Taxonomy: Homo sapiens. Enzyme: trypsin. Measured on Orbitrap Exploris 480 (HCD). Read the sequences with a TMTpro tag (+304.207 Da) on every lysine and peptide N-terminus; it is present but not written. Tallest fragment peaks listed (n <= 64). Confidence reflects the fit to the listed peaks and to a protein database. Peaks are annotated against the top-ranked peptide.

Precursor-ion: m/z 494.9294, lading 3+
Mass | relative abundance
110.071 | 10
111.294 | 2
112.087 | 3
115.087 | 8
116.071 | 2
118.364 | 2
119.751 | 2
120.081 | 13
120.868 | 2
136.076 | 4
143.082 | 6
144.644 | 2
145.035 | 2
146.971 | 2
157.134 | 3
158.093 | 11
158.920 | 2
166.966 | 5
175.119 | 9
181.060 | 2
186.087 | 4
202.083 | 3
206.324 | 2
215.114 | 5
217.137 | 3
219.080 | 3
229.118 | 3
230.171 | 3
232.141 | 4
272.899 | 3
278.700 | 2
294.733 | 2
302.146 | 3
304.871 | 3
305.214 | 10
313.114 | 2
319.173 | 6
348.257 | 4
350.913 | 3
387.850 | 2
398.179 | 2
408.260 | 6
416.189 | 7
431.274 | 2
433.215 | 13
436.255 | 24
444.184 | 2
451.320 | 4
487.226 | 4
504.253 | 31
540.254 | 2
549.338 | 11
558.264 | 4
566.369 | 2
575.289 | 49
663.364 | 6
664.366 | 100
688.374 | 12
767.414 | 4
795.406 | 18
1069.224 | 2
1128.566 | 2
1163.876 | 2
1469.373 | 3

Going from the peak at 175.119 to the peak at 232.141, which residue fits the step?
Difference 57.022, in line with glycine (G) (residue mass 57.021).

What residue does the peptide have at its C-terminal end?
R (arginine).

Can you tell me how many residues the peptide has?
The peptide is 11 residues long.

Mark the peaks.
112.087 imm(R-17); 115.087 AA-28 internal; 143.082 AA internal; 158.093 y1-17; 175.119 y1; 186.087 AN internal; 202.083 NS internal; 215.114 y2-17; 229.118 ID internal; 232.141 y2; 302.146 y3-17; 305.214 whole tag; 319.173 y3; 408.260 a1; 416.189 y4-17; 433.215 y4; 436.255 b1; 487.226 y5-17; 504.253 y5; 549.338 b2; 558.264 y6-17; 575.289 y6; 664.366 b3; 688.374 y7; 767.414 a4; 795.406 b4

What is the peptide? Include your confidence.
MIDMLAANSGR (confident, 99%)